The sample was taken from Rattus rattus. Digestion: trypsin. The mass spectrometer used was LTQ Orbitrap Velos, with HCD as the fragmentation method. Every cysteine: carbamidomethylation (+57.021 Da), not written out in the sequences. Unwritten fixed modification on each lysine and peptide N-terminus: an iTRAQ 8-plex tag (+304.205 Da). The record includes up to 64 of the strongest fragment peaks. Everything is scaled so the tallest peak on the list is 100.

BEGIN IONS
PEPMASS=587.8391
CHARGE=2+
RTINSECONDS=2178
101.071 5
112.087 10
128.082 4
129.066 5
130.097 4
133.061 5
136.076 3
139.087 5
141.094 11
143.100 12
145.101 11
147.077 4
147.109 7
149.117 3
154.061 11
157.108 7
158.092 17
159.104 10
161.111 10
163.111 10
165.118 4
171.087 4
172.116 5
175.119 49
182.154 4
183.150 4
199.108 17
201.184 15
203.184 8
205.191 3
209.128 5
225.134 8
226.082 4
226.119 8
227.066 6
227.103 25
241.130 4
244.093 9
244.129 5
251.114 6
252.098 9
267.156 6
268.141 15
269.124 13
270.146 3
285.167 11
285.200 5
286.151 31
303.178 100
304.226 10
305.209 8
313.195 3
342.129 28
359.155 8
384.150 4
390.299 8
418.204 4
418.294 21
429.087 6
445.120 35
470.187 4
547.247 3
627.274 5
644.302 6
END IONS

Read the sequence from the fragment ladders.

The precursor ion (m/z 587.8391, charge 2+) has a neutral mass of 1173.664 Da.

y-ion series, C-terminus onward, starting at 19.018 (water plus a proton):
y1 175.119: +156.101 = R
y2 303.178: +128.059 = Q
y3 418.204: +115.026 = D
y4 547.247: +129.043 = E
y5 644.302: +97.055 = P
Subtract the last y ion from the whole peptide (MH+): 530.37 = a mass that would fit L/I + L/I, after taking off the terminal +304.21

What the steps support is <530.37>PEDQR; they leave the rest open.

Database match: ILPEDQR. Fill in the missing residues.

The gap of 530.37 is (+304.21)-IL, calculated 530.373.
Whole peptide: calculated 1173.666 Da, measured 1173.664.

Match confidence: high, 85%
Close rivals: IIPEDQR - very low, 10%
Peaks accounted for, assuming the first: y2 303.178, y1 175.119, y2-NH3 286.151, PED internal 342.129, b1 418.294, y1-NH3 158.092, y2-H2O 285.167, imm R-NH3 112.087, whole tag 305.209, a1 390.299, y1-H2O 157.108, y5 644.302, imm Q 101.071, y5-NH3 627.274, y3 418.204, PEDQ internal 470.187, y4 547.247